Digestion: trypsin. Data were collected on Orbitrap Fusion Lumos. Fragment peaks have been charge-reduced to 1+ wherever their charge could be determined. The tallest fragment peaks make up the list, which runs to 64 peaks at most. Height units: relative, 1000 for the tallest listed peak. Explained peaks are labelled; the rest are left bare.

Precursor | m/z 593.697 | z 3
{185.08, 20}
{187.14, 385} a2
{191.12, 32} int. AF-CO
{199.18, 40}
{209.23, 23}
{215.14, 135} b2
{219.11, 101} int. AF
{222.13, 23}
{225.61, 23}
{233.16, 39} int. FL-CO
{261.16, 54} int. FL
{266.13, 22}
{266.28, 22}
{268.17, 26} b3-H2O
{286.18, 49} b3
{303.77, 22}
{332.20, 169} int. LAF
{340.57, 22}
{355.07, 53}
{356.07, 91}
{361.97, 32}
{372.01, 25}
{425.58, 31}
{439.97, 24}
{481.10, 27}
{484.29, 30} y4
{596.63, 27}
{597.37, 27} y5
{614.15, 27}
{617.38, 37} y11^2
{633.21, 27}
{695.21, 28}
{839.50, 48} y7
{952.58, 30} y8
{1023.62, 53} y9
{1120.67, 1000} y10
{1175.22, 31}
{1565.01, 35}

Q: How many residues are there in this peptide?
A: It contains 16 residues.

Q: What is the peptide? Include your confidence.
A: TLAFLIPAIELLHSLK
Confidence: high, 99%

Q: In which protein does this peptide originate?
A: ATP-dependent RNA helicase HAS1 (HAS1, Q03532), residues 93 to 108.

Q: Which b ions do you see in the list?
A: b2 and b3.

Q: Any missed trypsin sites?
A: No site was missed.

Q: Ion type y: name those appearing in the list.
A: y4, y5, y7, y8, y9, y10 and y11.